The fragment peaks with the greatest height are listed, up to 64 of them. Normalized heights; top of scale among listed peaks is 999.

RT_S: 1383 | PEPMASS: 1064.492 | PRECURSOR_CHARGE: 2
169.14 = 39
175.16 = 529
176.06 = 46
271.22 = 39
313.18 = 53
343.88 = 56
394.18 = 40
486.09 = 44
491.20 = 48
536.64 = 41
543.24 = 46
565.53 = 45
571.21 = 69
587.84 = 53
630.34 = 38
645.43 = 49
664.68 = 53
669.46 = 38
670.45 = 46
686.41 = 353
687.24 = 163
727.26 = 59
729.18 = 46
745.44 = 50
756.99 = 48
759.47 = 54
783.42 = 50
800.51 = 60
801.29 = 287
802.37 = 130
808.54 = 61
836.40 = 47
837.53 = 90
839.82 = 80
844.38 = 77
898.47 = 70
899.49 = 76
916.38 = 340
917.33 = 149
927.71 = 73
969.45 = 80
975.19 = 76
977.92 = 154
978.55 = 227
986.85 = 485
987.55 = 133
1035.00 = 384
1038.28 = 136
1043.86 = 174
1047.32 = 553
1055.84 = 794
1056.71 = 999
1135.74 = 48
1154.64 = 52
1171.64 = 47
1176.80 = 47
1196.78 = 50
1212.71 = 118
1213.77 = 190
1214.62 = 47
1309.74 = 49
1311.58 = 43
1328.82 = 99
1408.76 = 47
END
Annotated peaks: 1055.84 = parent-H2O^2+, 175.16 = y1, 986.85 = y21^2+, 686.41 = b8, 916.38 = b10, 801.29 = b9, 687.24 = b8 isotope, 917.33 = b10 isotope, 802.37 = b9 isotope, 1212.71 = y12, 898.47 = b10-H2O, 571.21 = b7, 313.18 = y2-H2O, 783.42 = b9-H2O, 645.43 = y5, 1309.74 = y13-H2O, 543.24 = a7, 271.22 = b3
Top hit: RGGGGGEDDDLPGASAAGQERR
P(correct): 0.99
Calculated mass: 2126.9689 Da
Cleavages seen: 8 of 21
Protein: Prokaryotic ubiquitin-like protein Pup (pup, A0QZ48)
Measured neutral mass: 2126.969 Da

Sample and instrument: Organism of origin: Mycolicibacterium smegmatis. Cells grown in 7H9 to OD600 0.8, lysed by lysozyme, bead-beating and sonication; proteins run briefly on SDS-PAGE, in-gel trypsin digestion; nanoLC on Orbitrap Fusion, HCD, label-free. Experimental condition: material: whole cells; medium: Middlebrook 7H9; time: mid-exponential phase (OD600 0.8); genotype: wild type. Protein digestion was performed with trypsin. Analysis was carried out on Orbitrap Fusion. The fragment scans are low resolution (about ±0.5 m/z).